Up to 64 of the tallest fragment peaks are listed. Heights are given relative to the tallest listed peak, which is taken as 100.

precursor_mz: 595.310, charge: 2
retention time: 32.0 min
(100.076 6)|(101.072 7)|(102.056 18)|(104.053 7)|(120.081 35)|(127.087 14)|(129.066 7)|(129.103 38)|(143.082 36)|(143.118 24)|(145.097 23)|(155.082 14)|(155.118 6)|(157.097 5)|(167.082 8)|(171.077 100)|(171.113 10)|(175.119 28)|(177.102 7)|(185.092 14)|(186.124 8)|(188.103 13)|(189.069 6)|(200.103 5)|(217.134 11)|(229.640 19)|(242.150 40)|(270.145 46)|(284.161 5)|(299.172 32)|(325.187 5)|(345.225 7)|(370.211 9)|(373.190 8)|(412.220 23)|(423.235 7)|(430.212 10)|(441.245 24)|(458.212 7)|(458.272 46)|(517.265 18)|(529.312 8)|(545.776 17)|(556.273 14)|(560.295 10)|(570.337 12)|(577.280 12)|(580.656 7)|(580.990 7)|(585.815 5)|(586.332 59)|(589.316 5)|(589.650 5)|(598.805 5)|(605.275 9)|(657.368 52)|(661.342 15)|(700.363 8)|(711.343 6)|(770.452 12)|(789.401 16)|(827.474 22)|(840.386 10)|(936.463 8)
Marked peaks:
- 175.119: y(1)
- 423.235: y(3)
- 560.295: y(4)
- 661.342: y(5)
- 789.401: y(6)
- 936.463: y(7)
- 517.265: y(8)++
- 545.776: y(9)++
- 157.097: b(2)
- 129.103: a(2)
- 101.072: imm Q
- 120.081: imm F
Candidate: VGPFQTHTFR
Confidence: firm
Modified residues: none | Elemental formula: C55H80N16O14 | Monoisotopic mass: 1188.6040 Da | Bond coverage: 8 of 9 | Protein: Proteoglycan 4 (Prg4, Q9JM99) | Taxon: Mus musculus | Specificity: one end was not made by the enzyme

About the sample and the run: Sampled organism(s): Mus musculus. Sample details: treatment: pulsed SILAC heavy lysine diet. The peptides come from proteins digested with trypsin. MS2 fragmentation method: HCD.